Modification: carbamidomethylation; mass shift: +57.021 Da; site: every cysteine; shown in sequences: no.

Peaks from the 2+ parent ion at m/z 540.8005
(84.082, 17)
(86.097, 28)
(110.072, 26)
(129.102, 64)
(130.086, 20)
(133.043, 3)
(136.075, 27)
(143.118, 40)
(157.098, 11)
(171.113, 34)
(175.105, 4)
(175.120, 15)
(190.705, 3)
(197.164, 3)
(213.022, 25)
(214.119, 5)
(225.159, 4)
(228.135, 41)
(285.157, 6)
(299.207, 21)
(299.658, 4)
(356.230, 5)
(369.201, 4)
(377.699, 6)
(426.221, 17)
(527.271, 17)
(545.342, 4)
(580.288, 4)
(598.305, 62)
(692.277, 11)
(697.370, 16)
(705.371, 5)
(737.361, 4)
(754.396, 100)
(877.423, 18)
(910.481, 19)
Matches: {"GLGVGVATGHGR": "confident"}
Modified residues: none; Formula: C45H77N17O14; Calculated monoisotopic mass: 1079.5836 Da; Error: +2.6 ppm; Matched intensity: 75%; Backbone bonds with an ion: 9 of 11; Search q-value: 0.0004; Protein match: Uncharacterized protein (DPMN_149287, A0A9D4FBF2); Protein positions: 92-103; Order not fixed by the main ion series: G1-L2, H10-G11
Fragment ions:
175.12,y1
369.20,y3
426.22,y4
527.27,y5
598.31,y6
299.66,y6^2
697.37,y7
754.40,y8
377.70,y8^2
910.48,y10
171.11,b2
228.14,b3
580.29,y6-18
737.36,y8-17
143.12,a2
129.10,internal-GV-28
157.10,internal-GV
214.12,internal-GVG
86.10,Imm-L/I
110.07,Imm-H

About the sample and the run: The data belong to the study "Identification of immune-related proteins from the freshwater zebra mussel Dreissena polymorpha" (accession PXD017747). This sample is of Dreissena polymorpha origin. Cleaved with trypsin. The measurements were made on Q Exactive HF.